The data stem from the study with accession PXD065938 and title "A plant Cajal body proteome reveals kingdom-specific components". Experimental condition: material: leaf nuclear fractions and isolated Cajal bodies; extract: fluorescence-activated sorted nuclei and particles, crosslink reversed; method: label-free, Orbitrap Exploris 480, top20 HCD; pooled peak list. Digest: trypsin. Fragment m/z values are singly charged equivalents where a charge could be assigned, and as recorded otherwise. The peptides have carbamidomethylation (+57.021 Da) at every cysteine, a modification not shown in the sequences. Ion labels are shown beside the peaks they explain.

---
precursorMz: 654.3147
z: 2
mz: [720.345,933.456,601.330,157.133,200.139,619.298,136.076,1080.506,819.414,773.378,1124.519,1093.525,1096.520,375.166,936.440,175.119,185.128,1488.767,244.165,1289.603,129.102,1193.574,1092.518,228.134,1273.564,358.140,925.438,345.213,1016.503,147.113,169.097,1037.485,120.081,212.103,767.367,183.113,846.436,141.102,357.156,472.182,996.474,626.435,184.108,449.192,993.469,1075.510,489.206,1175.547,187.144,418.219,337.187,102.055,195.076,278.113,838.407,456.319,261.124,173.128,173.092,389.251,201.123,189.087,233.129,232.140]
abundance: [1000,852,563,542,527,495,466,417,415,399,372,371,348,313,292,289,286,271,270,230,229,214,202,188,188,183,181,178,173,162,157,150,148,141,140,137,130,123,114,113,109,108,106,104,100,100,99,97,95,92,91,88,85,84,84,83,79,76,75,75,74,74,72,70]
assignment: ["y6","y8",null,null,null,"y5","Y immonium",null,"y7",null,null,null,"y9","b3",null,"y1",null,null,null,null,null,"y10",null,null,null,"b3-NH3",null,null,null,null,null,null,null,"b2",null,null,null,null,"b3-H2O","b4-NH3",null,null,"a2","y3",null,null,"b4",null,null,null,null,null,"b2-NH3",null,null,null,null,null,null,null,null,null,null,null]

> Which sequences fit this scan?
NPYNVTGICNR
Confidence in the match: near certain, 99%

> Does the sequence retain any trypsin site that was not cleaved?
Zero.

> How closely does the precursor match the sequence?
The theoretical value, m/z 654.3117, yields a relative error of +4.6 ppm.